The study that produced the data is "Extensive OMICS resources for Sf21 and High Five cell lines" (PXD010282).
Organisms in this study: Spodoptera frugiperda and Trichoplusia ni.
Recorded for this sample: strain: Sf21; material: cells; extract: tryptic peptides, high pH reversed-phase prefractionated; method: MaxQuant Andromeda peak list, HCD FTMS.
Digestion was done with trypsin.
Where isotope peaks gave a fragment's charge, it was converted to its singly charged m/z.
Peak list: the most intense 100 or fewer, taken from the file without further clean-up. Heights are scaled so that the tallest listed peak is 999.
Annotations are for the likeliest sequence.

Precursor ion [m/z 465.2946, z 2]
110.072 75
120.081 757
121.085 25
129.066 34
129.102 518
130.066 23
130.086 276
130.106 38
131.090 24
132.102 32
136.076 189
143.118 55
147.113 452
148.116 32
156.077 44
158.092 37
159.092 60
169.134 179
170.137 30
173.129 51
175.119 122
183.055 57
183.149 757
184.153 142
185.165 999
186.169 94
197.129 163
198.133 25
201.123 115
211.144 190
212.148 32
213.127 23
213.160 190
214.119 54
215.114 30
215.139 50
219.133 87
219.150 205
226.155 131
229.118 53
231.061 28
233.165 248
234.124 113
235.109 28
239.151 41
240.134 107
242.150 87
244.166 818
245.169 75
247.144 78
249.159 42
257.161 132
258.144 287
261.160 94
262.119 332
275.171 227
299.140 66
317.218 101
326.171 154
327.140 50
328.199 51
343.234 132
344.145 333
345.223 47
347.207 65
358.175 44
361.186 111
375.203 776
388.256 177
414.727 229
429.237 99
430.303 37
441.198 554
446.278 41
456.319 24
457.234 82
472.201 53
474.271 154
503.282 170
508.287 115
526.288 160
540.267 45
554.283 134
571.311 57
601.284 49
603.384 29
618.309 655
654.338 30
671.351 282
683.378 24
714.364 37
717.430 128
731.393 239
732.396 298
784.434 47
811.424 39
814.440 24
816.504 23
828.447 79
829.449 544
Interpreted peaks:
147.113,y1 +K
244.166,y2 +P
343.234,y3 +V
456.319,y4 +L
603.384,y5 +F
717.430,y6 +N
816.504,y7 +V
213.160,b2 +LV
474.271,b4 +NF
129.102,y1-H2O
130.086,y1-NH3
226.155,y2-H2O
185.165,a2
446.278,a4
361.186,VNF internal
375.203,NFL internal
120.081,imm(F)
121.085,imm(F) 13C
130.106,y1-H2O 13C
131.090,y1-NH3 13C
148.116,y1 13C
186.169,a2 13C
245.169,y2 13C
Potential peptides:
1. LVNFLVPK | 99%
Chemical formula: C46H76N10O10
Intensity explained: 37%
Observed mass: 928.575 Da